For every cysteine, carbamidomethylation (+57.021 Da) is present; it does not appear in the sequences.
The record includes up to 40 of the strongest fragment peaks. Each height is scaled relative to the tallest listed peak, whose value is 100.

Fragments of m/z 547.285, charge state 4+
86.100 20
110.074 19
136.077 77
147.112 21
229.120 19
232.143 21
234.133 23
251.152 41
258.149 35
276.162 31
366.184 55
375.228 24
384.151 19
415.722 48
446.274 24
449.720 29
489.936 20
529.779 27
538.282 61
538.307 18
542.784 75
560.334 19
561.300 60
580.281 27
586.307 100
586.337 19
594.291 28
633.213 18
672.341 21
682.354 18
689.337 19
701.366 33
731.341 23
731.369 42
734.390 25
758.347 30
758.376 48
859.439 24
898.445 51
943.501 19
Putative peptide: LHDVEHVLIDVGTGYYVEK - secure
Molecular formula: C100H152N24O31
Explained intensity: 56%
Cleavages seen: 10 of 18
Protein's organism: Homo sapiens
Residues whose order the peaks leave open: L1-H2, V4-E5, V7-L8, I9-D10, V11-T13, G14-Y15, V17-E18
Labelled peaks: {"110.074": "Imm-H", "136.077": "Imm-Y", "147.112": "y1", "229.120": "int(VE)", "251.152": "b2", "258.149": "y2-H2O", "366.184": "b3", "375.228": "y3", "449.720": "y8-H2O(2+)", "538.282": "y4", "542.784": "prec-H2O(4+)", "586.307": "b10(2+)", "594.291": "b5", "731.341": "b6", "734.390": "b14-H2O(2+)", "758.376": "y6", "898.445": "y8-H2O", "943.501": "b8"}

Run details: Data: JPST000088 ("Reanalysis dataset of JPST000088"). Taxon: Homo sapiens. The proteins were cleaved with trypsin. The instrument was TripleTOF 5600.